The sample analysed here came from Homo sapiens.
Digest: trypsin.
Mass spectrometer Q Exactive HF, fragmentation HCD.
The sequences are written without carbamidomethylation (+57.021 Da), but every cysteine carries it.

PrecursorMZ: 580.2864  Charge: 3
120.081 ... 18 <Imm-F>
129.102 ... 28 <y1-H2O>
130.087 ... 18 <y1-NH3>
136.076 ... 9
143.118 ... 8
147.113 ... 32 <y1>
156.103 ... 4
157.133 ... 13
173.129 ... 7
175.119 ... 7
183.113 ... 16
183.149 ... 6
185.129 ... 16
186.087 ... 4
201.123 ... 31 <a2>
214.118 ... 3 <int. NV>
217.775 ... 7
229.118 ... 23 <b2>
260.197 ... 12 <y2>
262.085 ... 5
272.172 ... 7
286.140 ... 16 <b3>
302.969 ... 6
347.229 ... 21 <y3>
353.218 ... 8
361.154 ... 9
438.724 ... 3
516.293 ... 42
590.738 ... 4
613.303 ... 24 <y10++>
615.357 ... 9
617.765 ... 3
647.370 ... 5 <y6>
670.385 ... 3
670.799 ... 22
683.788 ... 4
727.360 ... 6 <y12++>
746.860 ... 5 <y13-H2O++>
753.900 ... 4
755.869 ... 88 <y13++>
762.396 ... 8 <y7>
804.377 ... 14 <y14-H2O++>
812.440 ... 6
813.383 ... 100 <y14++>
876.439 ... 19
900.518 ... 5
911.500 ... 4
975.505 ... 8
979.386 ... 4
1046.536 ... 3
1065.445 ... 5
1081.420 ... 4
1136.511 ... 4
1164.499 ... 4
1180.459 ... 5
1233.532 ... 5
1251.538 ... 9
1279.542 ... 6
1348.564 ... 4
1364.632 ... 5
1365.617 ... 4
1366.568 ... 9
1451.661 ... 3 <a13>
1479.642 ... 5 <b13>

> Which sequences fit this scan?
IDGLDFCRDSNVSLK
How sure: 99%
Competing matches: none

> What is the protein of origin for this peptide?
Histone acetyltransferase KAT6A (KAT6A, Q92794), residues 387 to 401.

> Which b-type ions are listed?
b2, b3 and b13.

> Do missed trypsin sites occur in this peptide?
Missed after R8; count 1.

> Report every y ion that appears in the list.
y1, y2, y3, y6, y7, y10, y12, y13 and y14.